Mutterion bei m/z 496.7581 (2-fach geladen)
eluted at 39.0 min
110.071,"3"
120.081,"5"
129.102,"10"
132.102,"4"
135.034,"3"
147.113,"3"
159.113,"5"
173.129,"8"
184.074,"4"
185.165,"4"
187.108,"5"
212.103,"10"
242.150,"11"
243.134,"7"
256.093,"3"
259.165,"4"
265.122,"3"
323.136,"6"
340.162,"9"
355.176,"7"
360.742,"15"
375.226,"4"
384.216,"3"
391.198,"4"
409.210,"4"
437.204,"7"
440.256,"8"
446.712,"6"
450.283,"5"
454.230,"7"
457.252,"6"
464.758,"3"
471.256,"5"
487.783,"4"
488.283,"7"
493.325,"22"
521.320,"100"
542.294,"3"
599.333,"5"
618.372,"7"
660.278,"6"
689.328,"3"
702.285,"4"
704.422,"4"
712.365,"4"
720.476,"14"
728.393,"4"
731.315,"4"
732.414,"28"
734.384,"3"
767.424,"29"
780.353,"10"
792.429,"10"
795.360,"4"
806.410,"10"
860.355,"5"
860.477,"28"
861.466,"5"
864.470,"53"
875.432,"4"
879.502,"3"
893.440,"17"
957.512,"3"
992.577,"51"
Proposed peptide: VSNDKALM[Oxidation]V (0.90)
Modified residues: oxidation on M8; Molecular formula: C41H73N11O15S; Precursor mass error: +0.8 ppm; Intensity explained: 8%; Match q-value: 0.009; Source protein: Cyclic AMP-dependent transcription factor ATF-6 alpha (ATF6, P18850); Residues: 445-453; Organism: Homo sapiens; Measured neutral mass: 991.502 Da; Stretches of unproven order: N3-L7
Interpreted peaks: a2+ at 159.113, b2+ at 187.108, y2+ at 265.122, p-CH4SO++ at 464.758, b7+ at 728.393, y7+ at 806.410, b8+ at 875.432, y8+ at 893.440

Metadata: Sample: Homo sapiens. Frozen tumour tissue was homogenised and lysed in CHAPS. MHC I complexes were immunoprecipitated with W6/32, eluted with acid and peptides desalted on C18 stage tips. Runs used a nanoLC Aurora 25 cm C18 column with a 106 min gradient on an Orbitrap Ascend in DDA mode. Sample details: material: primary tumor tissue (colon); clinical group: gastrointestinal stromal tumor; extract: HLA class I peptides (W6/32 immunoprecipitation). Take into account that no protease digestion was applied to these peptides. Instrument | Orbitrap Ascend.